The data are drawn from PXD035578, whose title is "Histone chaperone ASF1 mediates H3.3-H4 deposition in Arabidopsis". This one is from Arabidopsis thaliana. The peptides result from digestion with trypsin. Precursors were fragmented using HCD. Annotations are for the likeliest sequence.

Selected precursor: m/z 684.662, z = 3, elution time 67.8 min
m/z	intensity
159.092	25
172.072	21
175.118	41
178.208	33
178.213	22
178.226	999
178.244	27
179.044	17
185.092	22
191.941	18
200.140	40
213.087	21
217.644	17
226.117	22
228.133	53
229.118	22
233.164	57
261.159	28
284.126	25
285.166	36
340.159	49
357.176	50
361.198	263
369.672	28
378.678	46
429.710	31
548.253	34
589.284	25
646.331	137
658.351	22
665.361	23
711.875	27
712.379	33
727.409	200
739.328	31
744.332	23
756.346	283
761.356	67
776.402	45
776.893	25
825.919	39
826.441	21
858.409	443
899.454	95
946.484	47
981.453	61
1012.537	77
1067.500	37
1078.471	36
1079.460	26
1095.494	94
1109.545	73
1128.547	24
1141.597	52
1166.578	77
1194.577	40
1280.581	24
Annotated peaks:
175.12	y1
361.20	y2
646.33	y5
761.36	y6
858.41	y7
429.71	y7^2
1128.55	y10
285.17	b2
756.35	b6
378.68	b6^2
981.45	b9
1095.49	b10
548.25	b10^2
1194.58	b11
744.33	y6-NH3
739.33	b6-NH3
369.67	b6-H2O^2
1078.47	b10-NH3
589.28	b11-NH3^2
1067.50	a10
1166.58	a11
172.07	GN internal
185.09	DP-CO internal
213.09	DP internal
226.12	PAG internal
284.13	DPA internal
340.16	PAGN internal
159.09	imm(W)
Match: QRPVC(cam)DPAGNVPDAVDWR (high)
Calculated mass: 2050.9643 Da | Intensity explained: 48% | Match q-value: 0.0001 | Residues the ladder does not order: Q1-R2, P3-D6, P7-A8, A14-D16